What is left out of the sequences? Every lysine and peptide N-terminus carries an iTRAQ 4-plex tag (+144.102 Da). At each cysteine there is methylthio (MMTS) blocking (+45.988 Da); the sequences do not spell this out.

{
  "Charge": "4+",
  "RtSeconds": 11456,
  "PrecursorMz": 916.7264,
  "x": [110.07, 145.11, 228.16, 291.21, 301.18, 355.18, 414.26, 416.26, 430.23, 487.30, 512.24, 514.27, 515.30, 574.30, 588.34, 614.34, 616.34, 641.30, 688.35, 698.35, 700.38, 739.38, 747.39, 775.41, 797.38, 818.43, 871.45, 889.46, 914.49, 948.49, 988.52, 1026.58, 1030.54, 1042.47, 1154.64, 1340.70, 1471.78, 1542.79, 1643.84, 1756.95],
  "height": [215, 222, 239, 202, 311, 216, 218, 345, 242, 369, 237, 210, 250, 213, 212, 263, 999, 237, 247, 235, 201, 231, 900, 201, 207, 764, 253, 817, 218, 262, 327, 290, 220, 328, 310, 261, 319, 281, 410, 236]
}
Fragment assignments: whole tag = 145.11; b3 = 416.26; b4 = 487.30; y4 = 512.24; b5 = 616.34; y5 = 641.30; b6 = 747.39; b7 = 818.43; b8-H2O = 871.45; b8 = 889.46; b9 = 988.52; y7 = 1026.58; y8 = 1154.64; y9 = 1340.70; y11 = 1542.79; y12 = 1643.84; y13 = 1756.95
Peptide call: ALSAEMAAVQQYLTQASLTAMWQLKEYSSR
Assignment confidence: near certain, 99%
Mods: only the fixed ones
Chemical formula: C156[13C]6H259N41[15N]2O49S2
Theoretical neutral mass: 3662.8680 Da
Protein match: Bacterioferritin (DN052_07775, A0A2W1KFE9)
Position in protein: 14-43
Protein's organism: Acidithiobacillus ferrooxidans
Measured neutral mass: 3662.876 Da

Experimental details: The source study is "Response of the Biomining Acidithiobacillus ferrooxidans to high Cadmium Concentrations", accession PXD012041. The origin of the sample is Acidithiobacillus ferrooxidans ATCC 53993. Proteolytic enzyme: trypsin. Source instrument: TripleTOF 5600.